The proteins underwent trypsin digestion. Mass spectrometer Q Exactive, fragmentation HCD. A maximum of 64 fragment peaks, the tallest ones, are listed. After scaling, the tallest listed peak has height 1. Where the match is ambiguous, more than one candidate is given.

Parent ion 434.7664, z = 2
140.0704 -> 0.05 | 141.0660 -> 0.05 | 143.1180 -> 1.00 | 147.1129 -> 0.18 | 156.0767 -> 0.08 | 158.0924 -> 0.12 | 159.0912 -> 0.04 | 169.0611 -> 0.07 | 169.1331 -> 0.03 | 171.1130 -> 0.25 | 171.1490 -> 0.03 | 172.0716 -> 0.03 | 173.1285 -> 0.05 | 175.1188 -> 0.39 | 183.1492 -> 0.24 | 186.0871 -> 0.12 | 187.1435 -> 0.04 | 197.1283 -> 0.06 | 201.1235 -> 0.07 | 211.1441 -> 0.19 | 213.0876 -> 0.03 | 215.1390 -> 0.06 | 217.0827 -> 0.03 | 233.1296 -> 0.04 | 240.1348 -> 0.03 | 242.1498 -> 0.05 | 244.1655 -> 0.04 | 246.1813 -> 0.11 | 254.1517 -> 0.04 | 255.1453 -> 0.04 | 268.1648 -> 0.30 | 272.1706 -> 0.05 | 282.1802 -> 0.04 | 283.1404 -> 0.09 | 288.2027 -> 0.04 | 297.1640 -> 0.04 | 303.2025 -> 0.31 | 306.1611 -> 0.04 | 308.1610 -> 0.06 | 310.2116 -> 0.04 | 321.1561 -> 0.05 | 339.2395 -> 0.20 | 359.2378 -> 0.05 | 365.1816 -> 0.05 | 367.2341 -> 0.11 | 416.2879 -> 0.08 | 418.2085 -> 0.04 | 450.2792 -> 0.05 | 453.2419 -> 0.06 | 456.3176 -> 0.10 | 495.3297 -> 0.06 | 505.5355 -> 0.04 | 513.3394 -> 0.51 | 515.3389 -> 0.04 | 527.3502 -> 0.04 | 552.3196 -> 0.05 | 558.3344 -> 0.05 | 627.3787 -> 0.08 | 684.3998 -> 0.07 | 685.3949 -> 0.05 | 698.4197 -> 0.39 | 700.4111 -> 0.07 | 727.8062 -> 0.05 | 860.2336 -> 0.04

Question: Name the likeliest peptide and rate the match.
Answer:
  GIANPLGVK (99%)

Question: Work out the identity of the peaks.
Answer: {"a_2": 143.12, "y_1": 147.11, "AN-28 internal": 158.09, "b_2": 171.11, "PL-28 internal": 183.15, "AN internal": 186.09, "PL internal": 211.14, "b_3": 242.15, "y_2": 246.18, "PLG internal": 268.16, "ANP internal": 283.14, "y_3": 303.20, "PLGV internal": 367.23, "y_4": 416.29, "b_5": 453.24, "y_5": 513.34, "y_6": 627.38, "y_7": 698.42}

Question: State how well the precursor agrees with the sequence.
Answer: Calculation gives m/z 434.7662, hence an error of +0.5 ppm.

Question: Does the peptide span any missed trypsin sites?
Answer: None present.